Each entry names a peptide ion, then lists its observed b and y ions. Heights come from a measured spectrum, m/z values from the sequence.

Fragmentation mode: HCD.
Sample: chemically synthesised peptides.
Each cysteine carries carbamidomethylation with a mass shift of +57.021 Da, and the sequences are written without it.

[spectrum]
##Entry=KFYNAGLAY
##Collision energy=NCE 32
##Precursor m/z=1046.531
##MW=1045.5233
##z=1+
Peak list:
794.4196 (I=100) = b7
865.4567 (I=73) = b8
624.3140 (I=67) = b5
439.2340 (I=51) = b3
681.3355 (I=41) = b6
553.2769 (I=26) = b4
276.1707 (I=21) = b2
253.1183 (I=13) = y2
771.3672 (I=7) = y7
608.3038 (I=6) = y6
182.0812 (I=4) = y1

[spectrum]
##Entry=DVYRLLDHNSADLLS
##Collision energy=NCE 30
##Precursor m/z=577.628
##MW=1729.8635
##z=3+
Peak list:
700.3337 (I=100) = b12(2+)
756.8757 (I=24) = b13(2+)
106.0499 (I=10) = y1
563.7856 (I=6) = b9(2+)
607.3016 (I=6) = b10(2+)
642.8202 (I=5) = b11(2+)
875.4622 (I=4) = b7
219.1339 (I=4) = y2
760.4352 (I=3) = b6
813.4177 (I=2) = b14(2+)
506.7642 (I=2) = b8(2+)
110.0706 (I=1) = immonium H
1012.5211 (I=1) = b8
534.2671 (I=1) = b4
647.3511 (I=1) = b5
215.1026 (I=1) = b2

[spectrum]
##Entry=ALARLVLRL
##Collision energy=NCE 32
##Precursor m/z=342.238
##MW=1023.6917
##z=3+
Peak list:
420.7925 (I=100) = y7(2+)
477.3346 (I=24) = y8(2+)
613.4396 (I=14) = y5
500.3555 (I=14) = y4
288.2030 (I=8) = y2
185.1284 (I=7) = b2
401.2871 (I=6) = y3
132.1019 (I=5) = y1
385.2740 (I=2) = y6(2+)

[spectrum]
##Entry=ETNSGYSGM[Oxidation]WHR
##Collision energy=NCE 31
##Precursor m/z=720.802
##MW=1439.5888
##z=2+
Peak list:
789.3461 (I=100) = y6
175.1190 (I=71) = y1
1009.4308 (I=61) = y8
312.1779 (I=48) = y2
702.3140 (I=40) = y5
1096.4629 (I=38) = y9
952.4094 (I=36) = y7
498.2572 (I=28) = y3
231.0975 (I=23) = b2
1210.5059 (I=23) = y10
548.7351 (I=15) = y9(2+)
605.7565 (I=15) = y10(2+)
345.1405 (I=10) = b3
476.7083 (I=8) = y7(2+)

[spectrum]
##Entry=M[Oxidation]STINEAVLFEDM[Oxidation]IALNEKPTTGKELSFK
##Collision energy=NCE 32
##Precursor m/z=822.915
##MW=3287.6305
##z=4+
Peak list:
1107.6045 (I=100) = y10
831.9567 (I=58) = y15(2+)
862.3975 (I=54) = b8
763.3291 (I=52) = b7
692.2920 (I=43) = b6
1157.5854 (I=41) = y20(2+)
1084.0511 (I=38) = y19(2+)
235.0747 (I=37) = b2
888.4987 (I=31) = y16(2+)
1019.5299 (I=30) = y18(2+)
796.4381 (I=30) = y14(2+)
147.1128 (I=27) = y1
975.4816 (I=24) = b9
381.2133 (I=24) = y3
554.3058 (I=24) = y10(2+)
739.8961 (I=21) = y13(2+)
294.1812 (I=19) = y2
962.0164 (I=19) = y17(2+)
1214.1274 (I=18) = y21(2+)
494.2973 (I=18) = y4
563.2494 (I=18) = b5
1235.6995 (I=16) = y11
623.3399 (I=15) = y5
449.2065 (I=13) = b4
618.3533 (I=12) = y11(2+)
947.4844 (I=10) = y25(3+)
909.5040 (I=10) = y8
1662.9061 (I=9) = y15
772.0594 (I=9) = y20(3+)
336.1224 (I=8) = b3
251.1498 (I=6) = y6(3+)
531.2945 (I=6) = y14(3+)

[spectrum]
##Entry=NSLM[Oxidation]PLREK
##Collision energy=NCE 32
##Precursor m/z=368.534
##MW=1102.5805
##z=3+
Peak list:
642.3933 (I=100) = y5
321.7003 (I=70) = y5(2+)
395.2180 (I=29) = y6(2+)
545.3406 (I=25) = y4
147.1128 (I=20) = y1
432.2565 (I=14) = y3
789.4287 (I=6) = y6
202.0822 (I=4) = b2
315.1663 (I=2) = b3
276.1554 (I=1) = y2
451.7600 (I=1) = y7(2+)
273.1739 (I=1) = y4(2+)
216.6319 (I=1) = y3(2+)

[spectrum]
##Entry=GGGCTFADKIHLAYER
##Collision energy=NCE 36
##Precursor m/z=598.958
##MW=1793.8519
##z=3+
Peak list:
788.4050 (I=100) = y6
651.3461 (I=71) = y5
538.2620 (I=60) = y4
901.4890 (I=39) = y7
175.1190 (I=34) = y1
608.3276 (I=34) = y10(2+)
681.8619 (I=31) = y11(2+)
394.7061 (I=26) = y6(2+)
732.3857 (I=21) = y12(2+)
467.2249 (I=18) = y3
572.8091 (I=15) = y9(2+)
515.2957 (I=13) = y8(2+)
115.0502 (I=12) = b2
172.0717 (I=11) = b3
1144.6110 (I=10) = y9
1029.5840 (I=9) = y8
1215.6481 (I=7) = y10
332.1023 (I=6) = b4
451.2481 (I=6) = y7(2+)
1007.4615 (I=5) = b10
304.1616 (I=3) = y2
812.4011 (I=2) = y13(2+)
433.1500 (I=2) = b5